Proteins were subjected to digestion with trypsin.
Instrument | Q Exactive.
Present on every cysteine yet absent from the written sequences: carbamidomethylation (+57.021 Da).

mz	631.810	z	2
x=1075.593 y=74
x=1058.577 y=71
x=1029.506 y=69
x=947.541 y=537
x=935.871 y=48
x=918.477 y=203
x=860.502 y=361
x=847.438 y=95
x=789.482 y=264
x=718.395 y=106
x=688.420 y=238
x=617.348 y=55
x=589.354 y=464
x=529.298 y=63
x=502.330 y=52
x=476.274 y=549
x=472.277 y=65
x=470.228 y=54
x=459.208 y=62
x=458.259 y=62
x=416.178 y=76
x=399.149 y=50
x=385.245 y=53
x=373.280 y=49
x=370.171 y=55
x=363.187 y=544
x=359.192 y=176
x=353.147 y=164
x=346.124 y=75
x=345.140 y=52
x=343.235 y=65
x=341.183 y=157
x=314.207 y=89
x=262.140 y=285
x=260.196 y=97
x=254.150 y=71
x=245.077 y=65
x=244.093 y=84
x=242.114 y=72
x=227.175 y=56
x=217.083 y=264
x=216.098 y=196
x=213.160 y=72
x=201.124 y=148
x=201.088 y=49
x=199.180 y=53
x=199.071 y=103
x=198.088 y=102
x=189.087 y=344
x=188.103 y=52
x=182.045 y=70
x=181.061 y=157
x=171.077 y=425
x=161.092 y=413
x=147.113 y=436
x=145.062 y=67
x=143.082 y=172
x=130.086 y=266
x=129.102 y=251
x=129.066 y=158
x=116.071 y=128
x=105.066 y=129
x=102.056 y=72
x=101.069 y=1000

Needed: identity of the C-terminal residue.
It is lysine (K).

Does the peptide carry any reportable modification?
No.

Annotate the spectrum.
y1 +K 147.11
y2 +I 260.20
y3 +L 373.28
y5 +DE 617.35
y6 +T 718.40
y7 +E 847.44
y8 +A 918.48
b2 +TD 217.08
b3 +Q 345.14
b4 +A 416.18
y1-H2O 129.10
y1-NH3 130.09
y9-NH3 1029.51
b2-H2O 199.07
b4-NH3 399.15
a2 189.09
int(ETD) 346.12
int(TDEL) 459.21
imm E 102.06

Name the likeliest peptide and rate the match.
* TDQAETDELIK 99%
Another precursor seems to contribute: TSQSATVILTDK, 2+, precursor 632.34. Ions: y2 262.14, y3 363.19, y4 476.27, y5 589.35, y6 688.42, y8 860.50, y9 947.54, y10 1075.59